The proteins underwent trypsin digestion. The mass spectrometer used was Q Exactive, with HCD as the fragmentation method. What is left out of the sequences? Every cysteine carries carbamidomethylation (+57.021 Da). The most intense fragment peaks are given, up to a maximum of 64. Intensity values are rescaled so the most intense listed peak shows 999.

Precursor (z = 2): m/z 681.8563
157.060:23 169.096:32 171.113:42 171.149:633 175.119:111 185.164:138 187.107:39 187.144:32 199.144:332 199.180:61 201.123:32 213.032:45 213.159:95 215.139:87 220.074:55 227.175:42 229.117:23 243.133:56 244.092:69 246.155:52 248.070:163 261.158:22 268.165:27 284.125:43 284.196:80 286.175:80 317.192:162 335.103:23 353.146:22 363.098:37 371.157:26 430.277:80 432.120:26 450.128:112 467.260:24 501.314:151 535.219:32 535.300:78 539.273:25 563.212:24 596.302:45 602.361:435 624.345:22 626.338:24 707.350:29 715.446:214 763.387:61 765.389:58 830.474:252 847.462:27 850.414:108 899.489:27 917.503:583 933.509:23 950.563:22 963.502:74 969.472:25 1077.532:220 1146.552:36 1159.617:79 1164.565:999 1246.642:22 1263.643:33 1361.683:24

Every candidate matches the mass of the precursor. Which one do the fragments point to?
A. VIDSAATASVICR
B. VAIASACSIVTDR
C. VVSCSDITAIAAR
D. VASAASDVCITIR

Candidate C. b and y ions matched in the spectrum: 3 for A, 5 for B, 15 for C and 4 for D.

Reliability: confident
Ions assigned:
int VS-H2O: 169.096
a_2: 171.149
y_1: 175.119
int VS: 187.107
int IT-CO: 187.144
b_2: 199.144
int DI-CO: 201.123
int IT: 215.139
int SC-CO: 220.074
int DI: 229.117
y_2: 246.155
int SC: 248.070
b_3-H2O: 268.165
b_3: 286.175
y_3: 317.192
int SCS: 335.103
int CSD: 363.098
y_4: 430.277
int SCSD: 450.128
y_5: 501.314
y_10^2: 539.273
y_6: 602.361
y_7: 715.446
y_8: 830.474
y_9-H2O: 899.489
y_9: 917.503
y_10: 1077.532
y_11-H2O: 1146.552
y_11: 1164.565
y_12: 1263.643